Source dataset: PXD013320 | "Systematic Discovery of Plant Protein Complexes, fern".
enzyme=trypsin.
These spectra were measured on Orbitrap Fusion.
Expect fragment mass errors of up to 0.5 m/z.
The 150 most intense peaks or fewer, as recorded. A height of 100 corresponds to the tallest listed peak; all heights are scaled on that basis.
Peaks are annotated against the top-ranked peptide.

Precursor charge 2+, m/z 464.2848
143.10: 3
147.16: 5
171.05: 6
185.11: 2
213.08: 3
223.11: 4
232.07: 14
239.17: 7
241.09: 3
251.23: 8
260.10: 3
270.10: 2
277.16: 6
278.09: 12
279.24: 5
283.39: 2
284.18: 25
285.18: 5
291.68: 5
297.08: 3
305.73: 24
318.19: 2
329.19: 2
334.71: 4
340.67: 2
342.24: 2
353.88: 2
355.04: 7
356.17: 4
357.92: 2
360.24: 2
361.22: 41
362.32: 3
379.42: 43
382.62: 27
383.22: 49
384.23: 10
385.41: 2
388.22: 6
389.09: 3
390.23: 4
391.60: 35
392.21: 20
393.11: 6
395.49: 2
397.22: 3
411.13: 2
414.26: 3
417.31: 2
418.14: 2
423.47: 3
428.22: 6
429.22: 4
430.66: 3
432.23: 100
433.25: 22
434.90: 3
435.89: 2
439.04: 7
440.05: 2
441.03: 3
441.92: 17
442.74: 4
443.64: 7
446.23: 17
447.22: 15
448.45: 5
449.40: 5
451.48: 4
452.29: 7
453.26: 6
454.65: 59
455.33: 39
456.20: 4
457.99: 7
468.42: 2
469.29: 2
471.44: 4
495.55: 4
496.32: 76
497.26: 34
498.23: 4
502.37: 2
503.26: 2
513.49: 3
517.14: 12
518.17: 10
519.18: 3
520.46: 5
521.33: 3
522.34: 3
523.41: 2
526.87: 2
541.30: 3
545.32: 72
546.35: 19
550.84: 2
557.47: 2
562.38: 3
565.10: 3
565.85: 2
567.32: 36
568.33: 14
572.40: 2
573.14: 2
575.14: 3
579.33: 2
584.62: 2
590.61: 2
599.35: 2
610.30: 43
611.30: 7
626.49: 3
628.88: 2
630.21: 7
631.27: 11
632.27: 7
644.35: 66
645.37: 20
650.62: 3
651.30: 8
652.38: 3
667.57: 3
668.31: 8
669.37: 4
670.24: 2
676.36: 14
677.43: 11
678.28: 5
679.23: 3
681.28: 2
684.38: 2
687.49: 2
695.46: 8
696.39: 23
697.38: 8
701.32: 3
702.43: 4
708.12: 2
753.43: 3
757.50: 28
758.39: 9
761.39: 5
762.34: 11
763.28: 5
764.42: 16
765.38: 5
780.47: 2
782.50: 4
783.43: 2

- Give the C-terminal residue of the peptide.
  Arginine, written R.

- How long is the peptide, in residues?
  The peptide has 9 residues.

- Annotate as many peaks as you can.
  143.10  a2
171.05  b2
232.07  y2
284.18  b3
361.22  y3
362.32  y3 isotope
379.42  y7^2
383.22  b4
384.23  b4 isotope
432.23  y4
433.25  y4 isotope
455.33  prec-18^2
496.32  b5
497.26  b5 isotope
545.32  y5
546.35  y5 isotope
567.32  b6
568.33  b6 isotope
644.35  y6
645.37  y6 isotope
696.39  b7
697.38  b7 isotope
753.43  b8
757.50  y7
758.39  y7 isotope

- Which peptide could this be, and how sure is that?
  #1 GIIVLAEGR, secure, 99%